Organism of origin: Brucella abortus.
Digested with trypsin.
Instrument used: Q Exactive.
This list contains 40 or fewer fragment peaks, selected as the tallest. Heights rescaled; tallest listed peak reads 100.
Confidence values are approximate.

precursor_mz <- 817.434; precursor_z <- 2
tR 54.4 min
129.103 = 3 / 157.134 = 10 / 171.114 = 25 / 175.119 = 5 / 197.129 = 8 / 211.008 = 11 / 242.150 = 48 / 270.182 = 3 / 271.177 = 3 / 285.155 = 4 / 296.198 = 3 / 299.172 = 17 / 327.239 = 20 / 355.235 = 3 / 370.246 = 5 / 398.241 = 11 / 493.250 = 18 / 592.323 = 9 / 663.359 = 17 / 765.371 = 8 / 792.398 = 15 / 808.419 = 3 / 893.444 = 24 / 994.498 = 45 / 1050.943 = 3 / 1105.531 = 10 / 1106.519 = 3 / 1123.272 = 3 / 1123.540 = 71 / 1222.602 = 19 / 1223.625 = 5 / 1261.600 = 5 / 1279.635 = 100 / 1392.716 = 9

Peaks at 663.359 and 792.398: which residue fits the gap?
Gap: 129.039 | Match: glutamate (E) | Residue mass: 129.043

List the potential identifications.
LGAIGVETTEAVGNFR (99%)

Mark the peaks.
| m/z | ion |
|---|---|
| 171.114 | b2 |
| 175.119 | y1 |
| 242.150 | b3 |
| 270.182 | int IGV |
| 299.172 | int GAIG |
| 327.239 | a4 |
| 355.235 | b4 |
| 493.250 | y4 |
| 592.323 | y5 |
| 663.359 | y6 |
| 792.398 | y7 |
| 808.419 | precursor-H2O++ |
| 893.444 | y8 |
| 994.498 | y9 |
| 1105.531 | y10-H2O |
| 1106.519 | y10-NH3 |
| 1123.540 | y10 |
| 1222.602 | y11 |
| 1261.600 | y12-H2O |
| 1279.635 | y12 |
| 1392.716 | y13 |